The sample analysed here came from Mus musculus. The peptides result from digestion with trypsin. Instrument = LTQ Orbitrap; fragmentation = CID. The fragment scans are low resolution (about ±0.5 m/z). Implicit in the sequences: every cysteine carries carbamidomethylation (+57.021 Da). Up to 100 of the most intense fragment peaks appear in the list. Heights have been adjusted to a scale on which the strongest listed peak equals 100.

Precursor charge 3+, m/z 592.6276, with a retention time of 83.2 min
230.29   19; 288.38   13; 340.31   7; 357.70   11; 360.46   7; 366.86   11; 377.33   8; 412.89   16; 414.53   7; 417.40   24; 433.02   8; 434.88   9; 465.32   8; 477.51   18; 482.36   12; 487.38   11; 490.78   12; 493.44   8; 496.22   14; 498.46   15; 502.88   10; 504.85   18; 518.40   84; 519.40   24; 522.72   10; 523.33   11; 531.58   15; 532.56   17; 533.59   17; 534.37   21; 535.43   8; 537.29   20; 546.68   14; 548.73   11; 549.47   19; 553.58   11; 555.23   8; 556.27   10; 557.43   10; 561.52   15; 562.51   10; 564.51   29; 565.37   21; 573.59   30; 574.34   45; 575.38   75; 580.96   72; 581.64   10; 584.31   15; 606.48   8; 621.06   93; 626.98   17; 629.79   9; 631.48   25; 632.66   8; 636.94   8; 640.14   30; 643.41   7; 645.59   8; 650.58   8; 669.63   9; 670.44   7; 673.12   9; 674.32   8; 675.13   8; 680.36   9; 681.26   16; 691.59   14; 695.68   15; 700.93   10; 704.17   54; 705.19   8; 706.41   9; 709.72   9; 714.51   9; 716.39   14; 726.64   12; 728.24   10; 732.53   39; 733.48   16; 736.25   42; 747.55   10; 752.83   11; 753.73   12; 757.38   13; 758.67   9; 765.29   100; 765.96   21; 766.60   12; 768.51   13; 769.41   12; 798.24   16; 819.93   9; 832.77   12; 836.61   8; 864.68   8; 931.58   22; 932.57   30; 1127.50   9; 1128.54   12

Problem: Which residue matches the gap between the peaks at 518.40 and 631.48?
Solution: The gap comes to 113.08. The residue that fits is leucine or isoleucine (L/I), residue mass 113.08.

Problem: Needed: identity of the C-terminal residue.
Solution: R, that is, arginine.

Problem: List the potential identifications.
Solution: {"TQFEMMYLTLTELR": "very high, 99%"}

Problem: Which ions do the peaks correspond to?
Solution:
b2	230.29
y2	288.38
b3	377.33
y7-18^2+	414.53
y3	417.40
y8^2+	504.85
y4	518.40
y4 iso1	519.40
b9^2+	573.59
b10-18^2+	621.06
y5	631.48
y5 iso1	632.66
b11^2+	680.36
y6-18	714.51
y6	732.53
y6 iso1	733.48
b12-18^2+	736.25
b6	768.51
b7	931.58

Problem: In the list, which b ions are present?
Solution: b2, b3, b6, b7, b9 and b11.

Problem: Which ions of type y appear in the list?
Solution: y2, y3, y4, y5, y6 and y8.

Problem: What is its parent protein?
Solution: Huntingtin (Htt, P42859), residues 2692 to 2705.